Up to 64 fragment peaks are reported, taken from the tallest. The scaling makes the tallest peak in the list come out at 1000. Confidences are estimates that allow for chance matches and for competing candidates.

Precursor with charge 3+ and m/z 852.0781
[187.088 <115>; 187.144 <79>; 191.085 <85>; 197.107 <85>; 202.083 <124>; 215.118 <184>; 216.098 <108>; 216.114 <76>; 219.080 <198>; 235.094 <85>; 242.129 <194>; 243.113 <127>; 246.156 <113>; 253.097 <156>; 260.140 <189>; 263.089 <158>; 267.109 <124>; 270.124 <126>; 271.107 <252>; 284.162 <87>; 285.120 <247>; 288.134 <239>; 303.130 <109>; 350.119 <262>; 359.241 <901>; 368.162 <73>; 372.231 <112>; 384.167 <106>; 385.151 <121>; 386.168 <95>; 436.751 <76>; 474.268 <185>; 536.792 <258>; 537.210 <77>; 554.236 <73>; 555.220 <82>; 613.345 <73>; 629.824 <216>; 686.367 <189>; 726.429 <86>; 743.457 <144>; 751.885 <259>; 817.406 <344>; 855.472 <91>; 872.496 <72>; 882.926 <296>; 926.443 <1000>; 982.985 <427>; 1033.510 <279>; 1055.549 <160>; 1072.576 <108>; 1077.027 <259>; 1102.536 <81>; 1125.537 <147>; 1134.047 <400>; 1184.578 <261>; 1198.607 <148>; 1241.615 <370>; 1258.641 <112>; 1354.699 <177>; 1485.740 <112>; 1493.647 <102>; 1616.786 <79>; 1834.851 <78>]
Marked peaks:
mz,ion
246.156,y2 +AR
359.241,y3 +I
474.268,y4 +D
743.457,y6 +IR
372.231,y6^2+
872.496,y7 +E
436.751,y7^2+
1072.576,y9 +AE
536.792,y9^2+
1258.641,y11 +GE
629.824,y11^2+
686.367,y12^2+ +L
751.885,y13^2+ +M
817.406,y14^2+ +M
882.926,y15^2+ +M
926.443,y16^2+ +S
982.985,y17^2+ +I
1033.510,y18^2+ +T
1077.027,y19^2+ +S
1134.047,y20^2+ +N
1184.578,y21^2+ +T
288.134,b2 +WT
613.345,y5-17
726.429,y6-17
855.472,y7-17
1055.549,y9-17
1241.615,y11-17
1354.699,y12-17
1485.740,y13-17
1616.786,y14-17
1834.851,y16-17
1125.537,y20-17^2+
270.124,b2-18
384.167,b3-18
385.151,b3-17
260.140,a2
191.085,int. SM-28
202.083,int. NS
216.098,int. TN
219.080,int. SM
235.094,int. MM-28
263.089,int. MM
285.120,int. TNS-18
303.130,int. TNS
350.119,int. SMM
Possible identities:
1. WTNSTISMMMLGEAEEIRDIAR (0.99)
Molecular formula: C107H176N30O36S3 | Monoisotopic mass: 2553.2026 Da | Precursor mass error: +3.9 ppm | Intensity explained: 81% | Neutral mass: 2553.212 Da | Order not shown by the fragments: G12-E13, A14-E15, I17-R18, A21-R22

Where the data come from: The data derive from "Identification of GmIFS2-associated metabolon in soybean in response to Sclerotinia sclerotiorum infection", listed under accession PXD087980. The origin of the sample is Glycine max. The peptides come from proteins digested with trypsin. MS instrument: Q Exactive.